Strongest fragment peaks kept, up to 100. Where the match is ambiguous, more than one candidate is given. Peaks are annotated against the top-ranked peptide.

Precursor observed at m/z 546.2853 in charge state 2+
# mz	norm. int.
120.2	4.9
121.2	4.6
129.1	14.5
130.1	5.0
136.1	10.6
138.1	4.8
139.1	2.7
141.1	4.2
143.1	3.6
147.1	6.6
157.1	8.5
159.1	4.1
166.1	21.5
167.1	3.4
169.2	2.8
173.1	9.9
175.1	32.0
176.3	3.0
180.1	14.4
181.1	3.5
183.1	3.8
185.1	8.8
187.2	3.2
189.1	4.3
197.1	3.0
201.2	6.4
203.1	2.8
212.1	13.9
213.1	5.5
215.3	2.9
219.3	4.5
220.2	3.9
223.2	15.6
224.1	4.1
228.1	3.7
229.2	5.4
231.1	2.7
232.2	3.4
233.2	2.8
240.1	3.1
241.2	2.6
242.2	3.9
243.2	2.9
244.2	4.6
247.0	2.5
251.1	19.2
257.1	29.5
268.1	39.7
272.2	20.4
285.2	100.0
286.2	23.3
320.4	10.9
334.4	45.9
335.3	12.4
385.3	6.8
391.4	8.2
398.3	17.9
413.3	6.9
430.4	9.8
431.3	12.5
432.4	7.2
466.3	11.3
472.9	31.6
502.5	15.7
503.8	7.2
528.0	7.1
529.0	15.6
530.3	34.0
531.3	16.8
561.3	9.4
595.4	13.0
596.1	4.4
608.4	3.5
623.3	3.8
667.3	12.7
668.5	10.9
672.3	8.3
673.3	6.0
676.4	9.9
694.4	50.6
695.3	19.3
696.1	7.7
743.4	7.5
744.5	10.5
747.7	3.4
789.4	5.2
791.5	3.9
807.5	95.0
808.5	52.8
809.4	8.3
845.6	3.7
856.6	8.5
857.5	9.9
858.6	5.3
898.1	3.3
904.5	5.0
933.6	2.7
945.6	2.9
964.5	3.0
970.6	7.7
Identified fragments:
175.1  y1 +R
466.3  y3 +QY
595.4  y4 +E
694.4  y5 +V
807.5  y6 +L
472.9  y7^2 +H
285.2  b2 +FH
398.3  b3 +L
676.4  y5-H2O
608.4  b5-H2O
257.1  a2
136.1  imm(Y)
695.3  y5 M+1
808.5  y6 M+1
ID: FHLVEQYR
Assignment confidence: 0.99
Theoretical neutral mass: 1090.5560 Da | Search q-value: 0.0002 | Protein match: Nudix hydrolase (MSMEG_5118, A0R2H6) | Position in protein: 54-61 | Organism: Mycolicibacterium smegmatis | Precursor neutral mass: 1090.556 Da | Order taken from the database: Q6-Y7

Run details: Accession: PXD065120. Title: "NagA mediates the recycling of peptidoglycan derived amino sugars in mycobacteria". Species: Mycolicibacterium smegmatis. The sample: material: whole cells; medium: Middlebrook 7H9; time: mid-exponential phase (OD600 0.8); genotype: wild type. For digestion, trypsin was used. Spectrometer: Orbitrap Fusion. Fragments were measured at unit resolution, so match them within 0.5 m/z.